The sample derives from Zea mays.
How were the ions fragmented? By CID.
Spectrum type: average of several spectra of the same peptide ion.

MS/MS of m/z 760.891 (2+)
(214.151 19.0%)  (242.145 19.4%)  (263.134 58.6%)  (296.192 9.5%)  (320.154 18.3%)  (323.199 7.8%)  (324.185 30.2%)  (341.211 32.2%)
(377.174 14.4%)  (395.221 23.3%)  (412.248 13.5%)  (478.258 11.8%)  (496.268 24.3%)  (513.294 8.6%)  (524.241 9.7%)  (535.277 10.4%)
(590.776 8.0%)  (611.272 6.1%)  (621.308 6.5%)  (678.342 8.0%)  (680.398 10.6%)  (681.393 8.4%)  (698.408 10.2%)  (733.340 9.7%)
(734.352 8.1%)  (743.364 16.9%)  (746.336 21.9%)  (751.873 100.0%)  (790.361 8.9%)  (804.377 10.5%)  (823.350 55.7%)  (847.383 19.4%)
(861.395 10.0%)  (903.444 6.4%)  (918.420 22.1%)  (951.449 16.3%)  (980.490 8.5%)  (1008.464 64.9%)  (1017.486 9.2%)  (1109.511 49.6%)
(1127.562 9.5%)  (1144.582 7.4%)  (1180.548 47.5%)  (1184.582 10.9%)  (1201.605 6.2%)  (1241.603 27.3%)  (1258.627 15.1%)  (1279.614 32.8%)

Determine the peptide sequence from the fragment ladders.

The 2+ precursor at m/z 760.891 corresponds to a neutral mass of 1519.767 Da.

Series: y; read from: C-terminus; start: water plus a proton (19.018):
y2 263.134: +244.116 = tentatively F + P, or L/I + M, order unknown
y3 320.154: +57.020 = G
y4 377.174: +57.020 = G
y5 524.241: +147.067 = F
y6 611.272: +87.031 = S
y8 823.350: +212.078 = tentatively D + P, order unknown
y9 951.449: +128.099 = K
y10 1008.464: +57.015 = G
y11 1109.511: +101.047 = T
y12 1180.548: +71.037 = A
y13 1279.614: +99.066 = V
From: last y ion; to: whole peptide (MH+); difference: 241.16 = tentatively K + L/I, or L/I + Q, order unknown

The b ions, taken from the N-terminus, build up from a proton (1.007):
b2 242.145: +241.138 = tentatively L/I + Q, order unknown
b3 341.211: +99.066 = V
b4 412.248: +71.037 = A
b5 513.294: +101.046 = T
b7 698.408: +185.114 = tentatively G + K, order unknown
b 1144.582: +446.174 = residues not identified by this step
b 1201.605: +57.023 = G
b 1258.627: +57.022 = G
Last b ion to MH+ minus water: 244.14 = tentatively F + P, or L/I + M, order unknown

Sequence with mass gaps: [241.138]VATGK[212.078]SFGG[244.116].

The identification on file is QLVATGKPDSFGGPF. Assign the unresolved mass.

241.138: QL, 241.143 by calculation
212.078: PD, 212.080 by calculation
244.116: PF, 244.121 by calculation
The peptide's calculated mass is 1519.767 Da.

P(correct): 99%
Annotation: 214.151 [a2] | 242.145 [b2] | 263.134 [y2] | 320.154 [y3] | 323.199 [b3-H2O] | 324.185 [b3-NH3] | 341.211 [b3] | 377.174 [y4] | 395.221 [b4-NH3] | 412.248 [b4] | 496.268 [b5-NH3] | 513.294 [b5] | 524.241 [y5] | 590.776 [y12^2] | 611.272 [y6] | 621.308 [b13-NH3^2] | 678.342 [b14^2] | 680.398 [b7-H2O] | 681.393 [b7-H2O iso1] | 698.408 [b7] | 751.873 [precursor-H2O^2] | 823.350 [y8] | 951.449 [y9] | 980.490 [b10-NH3] | 1008.464 [y10] | 1109.511 [y11] | 1127.562 [b11-NH3] | 1144.582 [b11] | 1180.548 [y12] | 1184.582 [b12-NH3] | 1201.605 [b12] | 1241.603 [b13-NH3] | 1258.627 [b13] | 1279.614 [y13]